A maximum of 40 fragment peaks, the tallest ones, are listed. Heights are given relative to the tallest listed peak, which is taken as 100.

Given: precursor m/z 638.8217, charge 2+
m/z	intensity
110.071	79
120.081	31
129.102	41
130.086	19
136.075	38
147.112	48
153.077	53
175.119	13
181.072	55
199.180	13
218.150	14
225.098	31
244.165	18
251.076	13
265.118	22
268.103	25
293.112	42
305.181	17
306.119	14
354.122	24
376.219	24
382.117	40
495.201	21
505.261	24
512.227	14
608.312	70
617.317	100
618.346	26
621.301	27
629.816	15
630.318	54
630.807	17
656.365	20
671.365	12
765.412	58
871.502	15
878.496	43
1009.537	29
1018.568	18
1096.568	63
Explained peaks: {"110.071": "immonium H", "120.081": "immonium F", "129.102": "y1-H2O", "130.086": "y1-NH3", "147.112": "y1", "153.077": "a1", "181.072": "b1", "218.150": "y2", "268.103": "b2", "305.181": "y3", "376.219": "y4", "505.261": "y5", "512.227": "b4", "618.346": "y6", "629.816": "precursor-H2O²⁺", "765.412": "y7", "878.496": "y8", "1009.537": "y9", "1096.568": "y10"}
Top hit: [Carbamyl]-HSMLFIEASAK
P(correct): 99%
PTMs: carbamylation on the N-terminus | Chemical formula: C56H89N15O17S | Share of listed intensity explained: 52% | Taxon: Homo sapiens | Order not fixed by the main ion series: none

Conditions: The sample under study is from Homo sapiens. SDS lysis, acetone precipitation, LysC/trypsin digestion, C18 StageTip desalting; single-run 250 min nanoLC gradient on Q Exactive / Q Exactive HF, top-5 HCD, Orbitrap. Recorded for this sample: material: cell line; strain: 59M. The sample was digested using trypsin. Note that fragmentation was by HCD.